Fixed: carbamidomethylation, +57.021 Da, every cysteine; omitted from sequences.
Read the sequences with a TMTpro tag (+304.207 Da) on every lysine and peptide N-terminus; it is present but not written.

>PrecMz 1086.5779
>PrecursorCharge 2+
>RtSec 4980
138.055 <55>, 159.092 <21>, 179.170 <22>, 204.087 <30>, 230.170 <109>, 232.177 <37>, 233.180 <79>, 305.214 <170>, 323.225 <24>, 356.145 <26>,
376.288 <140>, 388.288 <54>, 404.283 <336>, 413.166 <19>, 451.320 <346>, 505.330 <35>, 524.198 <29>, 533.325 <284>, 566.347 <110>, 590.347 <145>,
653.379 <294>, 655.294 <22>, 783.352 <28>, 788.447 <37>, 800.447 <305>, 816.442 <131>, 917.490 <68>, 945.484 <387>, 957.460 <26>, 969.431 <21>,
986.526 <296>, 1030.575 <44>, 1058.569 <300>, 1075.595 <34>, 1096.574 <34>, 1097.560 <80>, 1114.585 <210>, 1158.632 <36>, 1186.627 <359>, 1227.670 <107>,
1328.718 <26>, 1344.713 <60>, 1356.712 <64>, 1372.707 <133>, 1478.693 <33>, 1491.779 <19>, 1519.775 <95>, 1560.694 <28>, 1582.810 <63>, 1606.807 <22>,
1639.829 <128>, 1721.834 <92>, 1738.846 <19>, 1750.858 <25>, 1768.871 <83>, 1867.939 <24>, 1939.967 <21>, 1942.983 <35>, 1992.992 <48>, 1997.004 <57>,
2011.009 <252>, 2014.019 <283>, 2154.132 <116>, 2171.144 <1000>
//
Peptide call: VEGPEEIQWFSDK 0.99
Formula: C87[13C]14H152N18[15N]4O30
Error: +0.8 ppm
Matched intensity: 67%
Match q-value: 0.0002
Protein: Citramalyl-CoA lyase, mitochondrial (Clybl, Q5I0K3)
Location: 136-148
Identified fragments: 159.09 [imm. W], 305.21 [intact tag], 356.15 [int(PEE)], 376.29 [a1+], 404.28 [b1+], 413.17 [int(EGPE)], 451.32 [y1+], 505.33 [a2+], 533.33 [b2+], 566.35 [y2+], 590.35 [b3+], 653.38 [y3+], 788.45 [a5+], 800.45 [y4+], 816.44 [b5+], 917.49 [a6+], 945.48 [b6+], 986.53 [y5+], 1030.58 [a7+], 1058.57 [b7+], 1096.57 [y6-H2O+], 1097.56 [y6-NH3+], 1114.59 [y6+], 1158.63 [a8+], 1186.63 [b8+], 1227.67 [y7+], 1344.71 [a9+], 1356.71 [y8+], 1372.71 [b9+], 1491.78 [a10+], 1519.78 [b10+], 1582.81 [y10+], 1606.81 [b11+], 1639.83 [y11+], 1721.83 [b12+], 1750.86 [y12-H2O+], 1768.87 [y12+]

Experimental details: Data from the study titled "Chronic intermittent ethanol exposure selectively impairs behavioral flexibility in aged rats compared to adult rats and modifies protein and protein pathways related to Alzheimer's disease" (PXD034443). The material is from Rattus norvegicus. The digesting enzyme was trypsin. Instrument for these spectra: Q Exactive HF.